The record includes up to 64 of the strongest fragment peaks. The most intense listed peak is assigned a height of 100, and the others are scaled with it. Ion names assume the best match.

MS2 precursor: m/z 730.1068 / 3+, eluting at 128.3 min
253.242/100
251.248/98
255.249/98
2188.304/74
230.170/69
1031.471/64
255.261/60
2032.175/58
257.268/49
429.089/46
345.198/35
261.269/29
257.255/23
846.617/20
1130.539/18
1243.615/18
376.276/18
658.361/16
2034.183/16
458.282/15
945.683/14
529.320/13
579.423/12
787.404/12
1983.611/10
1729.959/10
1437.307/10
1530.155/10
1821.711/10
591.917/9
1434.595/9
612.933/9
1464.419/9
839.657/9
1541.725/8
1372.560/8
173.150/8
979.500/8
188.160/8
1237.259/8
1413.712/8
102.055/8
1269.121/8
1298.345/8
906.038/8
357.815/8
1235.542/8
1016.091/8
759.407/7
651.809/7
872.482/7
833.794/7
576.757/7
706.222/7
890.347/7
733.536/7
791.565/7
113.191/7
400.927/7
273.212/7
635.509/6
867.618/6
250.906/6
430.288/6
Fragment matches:
ion	m/z
imm E	102.055
intact tag	230.170
b1	345.198
y1	376.276
a2	430.288
b2	458.282
b3	529.320
y6(2+)	579.423
b4	658.361
y2	733.536
a5	759.407
b5	787.404
y3	846.617
y4	945.683
b7	1031.471
b8	1130.539
b9	1243.615
precursor	2188.304
Proposed peptide: [TMT6plex]-DIAEEEDVLVLK[TMT6plex]K[TMT6plex]
Certainty: high
Modified residues: a TMT 6/10/11-plex tag on the N-terminus, a TMT 6/10/11-plex tag on K12 and a TMT 6/10/11-plex tag on K13
Molecular formula: C90[13C]12H173N18[15N]3O30
Theoretical neutral mass: 2187.2971 Da
Precursor error: +0.7 ppm
Intensity explained: 33%
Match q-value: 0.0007
Observed mass: 2187.299 Da
Specificity: one end was not made by the enzyme
Order not fixed by the main ion series: E6-D7

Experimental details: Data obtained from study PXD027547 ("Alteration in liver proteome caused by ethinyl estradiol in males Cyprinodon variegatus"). The biological source of the sample is Cyprinodon variegatus. Recorded for this sample: run type: fraction series; material: liver; sex: male; TMT mix: 5 ethinyl estradiol 100 ng/L pools and 5 solvent control (DMSO) pools; time: 7 days exposure. Proteins were subjected to digestion with trypsin. Spectrometer: LTQ Orbitrap Elite.